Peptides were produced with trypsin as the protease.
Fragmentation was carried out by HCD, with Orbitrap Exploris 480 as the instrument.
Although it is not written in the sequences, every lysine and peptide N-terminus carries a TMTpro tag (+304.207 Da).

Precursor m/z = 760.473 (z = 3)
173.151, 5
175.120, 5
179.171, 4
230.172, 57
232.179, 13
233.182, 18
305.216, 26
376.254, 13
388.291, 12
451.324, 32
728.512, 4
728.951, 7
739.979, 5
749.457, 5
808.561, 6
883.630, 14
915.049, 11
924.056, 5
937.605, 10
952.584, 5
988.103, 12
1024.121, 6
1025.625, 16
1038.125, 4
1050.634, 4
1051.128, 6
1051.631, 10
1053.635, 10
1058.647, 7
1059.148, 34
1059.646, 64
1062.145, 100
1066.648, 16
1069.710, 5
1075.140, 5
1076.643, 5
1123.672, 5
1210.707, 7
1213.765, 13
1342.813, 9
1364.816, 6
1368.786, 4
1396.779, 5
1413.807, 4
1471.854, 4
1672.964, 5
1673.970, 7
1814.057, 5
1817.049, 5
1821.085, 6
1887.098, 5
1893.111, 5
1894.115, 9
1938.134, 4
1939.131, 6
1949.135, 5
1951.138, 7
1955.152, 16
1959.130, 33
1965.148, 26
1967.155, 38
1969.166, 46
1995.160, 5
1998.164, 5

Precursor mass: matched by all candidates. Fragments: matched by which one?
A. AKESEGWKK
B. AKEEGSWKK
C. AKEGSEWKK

(B)
A count of matched b and y ions gives 12 for A, 15 for B and 12 for C.

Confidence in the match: 99%
Peak identities:
* 451.324 = y(1)
* 305.216 = cleaved tag
* 1066.648 = b(4)
* 883.630 = y(2)
* 376.254 = b(1)
* 1213.765 = y(5)
* 915.049 = b(8)++
* 937.605 = b(3)
* 1342.813 = y(6)
* 1210.707 = b(6)
* 808.561 = b(2)
* 1069.710 = y(3)
* 952.584 = y(8)++
* 1123.672 = b(5)
* 1396.779 = b(7)
* 1471.854 = y(7)
* 1368.786 = a(7)